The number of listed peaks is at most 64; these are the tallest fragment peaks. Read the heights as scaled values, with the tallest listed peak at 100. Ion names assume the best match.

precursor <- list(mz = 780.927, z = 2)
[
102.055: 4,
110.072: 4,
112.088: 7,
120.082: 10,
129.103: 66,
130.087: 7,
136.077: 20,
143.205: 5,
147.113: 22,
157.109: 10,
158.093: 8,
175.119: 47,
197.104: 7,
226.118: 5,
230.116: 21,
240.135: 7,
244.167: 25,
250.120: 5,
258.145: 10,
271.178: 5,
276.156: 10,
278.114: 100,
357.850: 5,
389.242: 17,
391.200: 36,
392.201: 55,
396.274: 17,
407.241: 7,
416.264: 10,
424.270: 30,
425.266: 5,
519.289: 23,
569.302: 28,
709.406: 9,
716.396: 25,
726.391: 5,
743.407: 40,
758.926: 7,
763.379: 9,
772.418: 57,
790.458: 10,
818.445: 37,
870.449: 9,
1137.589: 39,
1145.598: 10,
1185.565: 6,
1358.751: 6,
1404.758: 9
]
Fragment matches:
y1	175.119
y3	416.264
y6	743.407
y10	1137.589
y10++	569.302
y13	1404.758
b4	424.270
b8	818.445
b11	1145.598
y1-H2O	157.109
y1-NH3	158.093
y2-NH3	271.178
y6-NH3	726.391
b2-NH3	197.104
b4-NH3	407.241
a4	396.274
a8	790.458
parent-NH3++	772.418
immonium E	102.055
immonium R-NH3	112.088
Rank 1: RGPLPPAEPTEQIR, 90%
Elemental formula: C68H113N21O21 | Monoisotopic mass: 1559.8420 Da | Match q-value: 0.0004 | From protein: Translation initiation factor 4B (NCU00457, Q7RXY7) | Location: 220-233 | Organism: Neurospora crassa | Measured neutral mass: 1559.839 Da

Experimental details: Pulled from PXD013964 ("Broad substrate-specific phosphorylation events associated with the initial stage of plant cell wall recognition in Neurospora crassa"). organism=Neurospora crassa. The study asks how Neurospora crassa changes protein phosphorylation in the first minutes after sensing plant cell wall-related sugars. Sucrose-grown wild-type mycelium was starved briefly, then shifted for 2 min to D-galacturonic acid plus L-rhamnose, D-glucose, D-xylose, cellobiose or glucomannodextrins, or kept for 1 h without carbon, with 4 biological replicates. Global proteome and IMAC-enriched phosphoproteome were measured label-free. Experimental condition: strain: FGSC 2489; genotype: wild type; medium: Vogel's salts, pre-grown on 2% sucrose; treatment: cellobiose; dose: 0.5%; time: 2 minute. Digestion was done with trypsin. Instrument used: Q Exactive.